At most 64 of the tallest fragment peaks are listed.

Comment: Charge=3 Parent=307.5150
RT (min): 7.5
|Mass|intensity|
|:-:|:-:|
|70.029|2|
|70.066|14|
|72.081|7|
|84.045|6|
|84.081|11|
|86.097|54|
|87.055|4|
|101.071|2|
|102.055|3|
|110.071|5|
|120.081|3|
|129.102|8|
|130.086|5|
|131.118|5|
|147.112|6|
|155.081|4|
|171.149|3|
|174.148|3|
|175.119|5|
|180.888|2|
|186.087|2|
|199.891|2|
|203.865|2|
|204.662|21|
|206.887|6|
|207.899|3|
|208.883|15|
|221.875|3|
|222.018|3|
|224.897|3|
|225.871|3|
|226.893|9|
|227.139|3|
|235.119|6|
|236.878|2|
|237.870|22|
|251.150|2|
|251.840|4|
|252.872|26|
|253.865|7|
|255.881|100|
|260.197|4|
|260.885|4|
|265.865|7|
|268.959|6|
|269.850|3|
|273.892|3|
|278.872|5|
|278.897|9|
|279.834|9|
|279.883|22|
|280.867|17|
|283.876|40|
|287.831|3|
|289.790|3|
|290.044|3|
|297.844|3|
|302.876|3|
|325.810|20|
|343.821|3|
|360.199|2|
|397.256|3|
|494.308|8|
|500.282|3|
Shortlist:
* LQANPHLK, probability 0.95
Modified residues: none; Molecular formula: C41H69N13O11; Calculated monoisotopic mass: 919.5240 Da; Intensity explained: 22%; Bonds covered: 4 of 7; Species: Mus musculus
Fragment annotation:
* 70.07 = Imm-P
* 84.05 = Imm-Q-NH3
* 84.08 = Imm-K-NH3
* 86.10 = Imm-L/I
* 87.06 = Imm-N
* 101.07 = Imm-Q
* 110.07 = Imm-H
* 129.10 = y1-H2O
* 130.09 = y1-NH3
* 147.11 = y1
* 260.20 = y2
* 397.26 = y3
* 494.31 = y4

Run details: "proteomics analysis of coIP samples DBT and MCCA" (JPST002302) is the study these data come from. Sample species: Mus musculus. Experimental condition: genotype: wild type; treatment: IgG control pull-down. Proteolytic enzyme: trypsin. Data were collected with HCD fragmentation on Q Exactive.